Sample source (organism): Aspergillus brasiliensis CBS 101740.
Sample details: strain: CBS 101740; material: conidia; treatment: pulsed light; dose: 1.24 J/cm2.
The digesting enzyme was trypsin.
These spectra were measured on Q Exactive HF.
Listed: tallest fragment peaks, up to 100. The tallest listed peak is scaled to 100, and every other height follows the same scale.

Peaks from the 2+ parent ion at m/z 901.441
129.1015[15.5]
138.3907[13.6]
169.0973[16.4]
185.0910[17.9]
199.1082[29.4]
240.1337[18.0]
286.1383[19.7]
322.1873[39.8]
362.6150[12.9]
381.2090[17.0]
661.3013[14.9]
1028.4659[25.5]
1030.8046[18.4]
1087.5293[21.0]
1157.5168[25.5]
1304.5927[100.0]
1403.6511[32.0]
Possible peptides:
1. TPSLVFEYVNNTDFR, probability 99%
Mods: none; Calculated mass: 1800.8683 Da; Bonds covered: 7 of 14; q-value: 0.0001; From protein: Casein kinase II subunit alpha (ASPBRDRAFT_30035, A0A1L9UIW5); Species: Aspergillus brasiliensis; Observed mass: 1800.867 Da; Stretches of unproven order: T1-P2, Y8-D13, F14-R15
Peak assignments:
y2 322.1873
y8 1028.4659
y9 1157.5168
y10 1304.5927
y11 1403.6511
b2 199.1082
b3 286.1383
b4-H2O 381.2090
int PS 185.0910